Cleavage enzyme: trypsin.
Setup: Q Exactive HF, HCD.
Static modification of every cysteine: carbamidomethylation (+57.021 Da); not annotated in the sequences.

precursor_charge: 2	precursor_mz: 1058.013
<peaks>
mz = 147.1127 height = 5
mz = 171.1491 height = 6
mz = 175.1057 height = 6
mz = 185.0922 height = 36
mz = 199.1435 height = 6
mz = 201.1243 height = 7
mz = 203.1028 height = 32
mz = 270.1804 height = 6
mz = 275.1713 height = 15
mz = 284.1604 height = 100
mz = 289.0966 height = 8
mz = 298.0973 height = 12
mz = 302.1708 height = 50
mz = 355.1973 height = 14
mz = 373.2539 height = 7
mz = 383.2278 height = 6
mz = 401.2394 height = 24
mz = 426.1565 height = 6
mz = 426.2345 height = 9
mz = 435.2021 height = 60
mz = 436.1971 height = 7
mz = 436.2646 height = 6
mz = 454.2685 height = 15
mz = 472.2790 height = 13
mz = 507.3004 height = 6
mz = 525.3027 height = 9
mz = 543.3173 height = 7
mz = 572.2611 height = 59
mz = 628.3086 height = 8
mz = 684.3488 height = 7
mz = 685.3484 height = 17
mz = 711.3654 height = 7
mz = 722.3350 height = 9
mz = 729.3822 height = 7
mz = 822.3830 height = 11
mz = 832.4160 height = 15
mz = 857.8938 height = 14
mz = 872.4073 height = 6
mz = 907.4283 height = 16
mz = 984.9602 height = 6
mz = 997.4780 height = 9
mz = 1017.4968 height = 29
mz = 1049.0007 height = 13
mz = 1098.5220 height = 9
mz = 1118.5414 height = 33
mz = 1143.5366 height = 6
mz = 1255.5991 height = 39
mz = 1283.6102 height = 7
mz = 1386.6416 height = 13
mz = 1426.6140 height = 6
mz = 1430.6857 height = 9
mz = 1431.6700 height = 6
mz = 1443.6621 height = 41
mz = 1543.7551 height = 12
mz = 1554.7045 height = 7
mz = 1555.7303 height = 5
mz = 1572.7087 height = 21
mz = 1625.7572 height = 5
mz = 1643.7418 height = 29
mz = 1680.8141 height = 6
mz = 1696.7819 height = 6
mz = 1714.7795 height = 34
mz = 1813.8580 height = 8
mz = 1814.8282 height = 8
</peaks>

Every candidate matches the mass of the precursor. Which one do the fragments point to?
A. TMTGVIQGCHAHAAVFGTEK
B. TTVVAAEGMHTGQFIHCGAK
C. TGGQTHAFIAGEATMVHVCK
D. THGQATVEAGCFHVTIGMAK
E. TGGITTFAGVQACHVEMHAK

B fits best.

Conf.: very high
Fragment assignments:
147.1127,y1
171.1491,int VV-CO
175.1057,a2
185.0922,b2-H2O
199.1435,int VV
201.1243,y2-NH3
203.1028,b2
270.1804,int VVA
275.1713,y3
284.1604,b3-H2O
289.0966,int CGA
298.0973,int HC
302.1708,b3
383.2278,b4-H2O
401.2394,b4
426.1565,int HCGA
435.2021,y4
454.2685,b5-H2O
472.2790,b5
525.3027,b6-H2O
543.3173,b6
572.2611,y5
628.3086,y11 2+
685.3484,y6
711.3654,b8-H2O
722.3350,y13 2+
729.3822,b8
822.3830,y15 2+
832.4160,y7
857.8938,y16 2+
907.4283,y17 2+
984.9602,b19 2+
997.4780,b10
1017.4968,y9
1049.0007,parent-H2O 2+
1098.5220,b11
1118.5414,y10
1255.5991,y11
1283.6102,b13
1386.6416,y12
1430.6857,b14
1443.6621,y13
1543.7551,b15
1554.7045,y14-H2O
1572.7087,y14
1643.7418,y15
1680.8141,b16
1696.7819,y16-H2O
1714.7795,y16
1813.8580,y17